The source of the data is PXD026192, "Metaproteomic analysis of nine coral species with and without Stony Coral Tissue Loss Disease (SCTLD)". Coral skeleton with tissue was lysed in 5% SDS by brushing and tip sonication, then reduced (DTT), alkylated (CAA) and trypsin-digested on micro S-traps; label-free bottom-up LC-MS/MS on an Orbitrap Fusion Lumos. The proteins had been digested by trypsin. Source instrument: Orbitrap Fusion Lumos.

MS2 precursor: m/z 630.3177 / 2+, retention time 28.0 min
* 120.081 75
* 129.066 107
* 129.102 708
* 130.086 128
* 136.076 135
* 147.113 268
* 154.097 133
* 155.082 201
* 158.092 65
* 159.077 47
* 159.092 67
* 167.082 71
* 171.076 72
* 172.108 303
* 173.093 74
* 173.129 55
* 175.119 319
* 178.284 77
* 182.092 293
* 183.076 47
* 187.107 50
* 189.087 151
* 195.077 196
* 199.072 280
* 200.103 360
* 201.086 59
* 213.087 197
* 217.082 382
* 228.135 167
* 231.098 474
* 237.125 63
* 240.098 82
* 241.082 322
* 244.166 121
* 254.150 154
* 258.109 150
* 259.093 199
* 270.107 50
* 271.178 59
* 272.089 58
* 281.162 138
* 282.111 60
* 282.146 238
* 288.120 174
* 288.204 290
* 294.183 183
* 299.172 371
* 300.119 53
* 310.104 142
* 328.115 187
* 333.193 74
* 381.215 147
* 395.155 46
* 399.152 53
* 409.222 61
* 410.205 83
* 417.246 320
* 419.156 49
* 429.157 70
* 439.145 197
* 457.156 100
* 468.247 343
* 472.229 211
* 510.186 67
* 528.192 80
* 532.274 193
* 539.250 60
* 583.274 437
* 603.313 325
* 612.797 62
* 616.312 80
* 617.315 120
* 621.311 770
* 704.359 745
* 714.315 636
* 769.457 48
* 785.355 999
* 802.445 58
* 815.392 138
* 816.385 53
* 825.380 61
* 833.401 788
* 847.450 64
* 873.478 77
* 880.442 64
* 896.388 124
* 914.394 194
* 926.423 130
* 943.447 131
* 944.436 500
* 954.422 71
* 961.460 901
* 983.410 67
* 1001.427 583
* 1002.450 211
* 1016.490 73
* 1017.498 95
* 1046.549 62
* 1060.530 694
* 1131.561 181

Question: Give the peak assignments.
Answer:
155.082 → int TA-18
158.092 → y1-17
172.108 → a2
173.093 → int TA
175.119 → y1
182.092 → b2-18
183.076 → b2-17
200.103 → b2
213.087 → int ET-18
228.135 → int VQ
231.098 → int ET
240.098 → int QE-18
258.109 → int QE
270.107 → int TAN[Deamidated]-18
271.178 → a3
281.162 → b3-18
282.146 → b3-17
288.120 → int TAN[Deamidated]
288.204 → y2
299.172 → b3
409.222 → b4-18
410.205 → b4-17
417.246 → y3
472.229 → y8-18^2
532.274 → y4
539.250 → b5-17
603.313 → y5
621.311 → precursor-18^2
704.359 → y6
815.392 → y7-18
825.380 → b8-18
833.401 → y7
943.447 → y8-18
944.436 → y8-17
954.422 → b9-18
961.460 → y8
1060.530 → y9
1131.561 → y10

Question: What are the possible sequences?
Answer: QAVQETAN[Deamidated]ELR (near certain)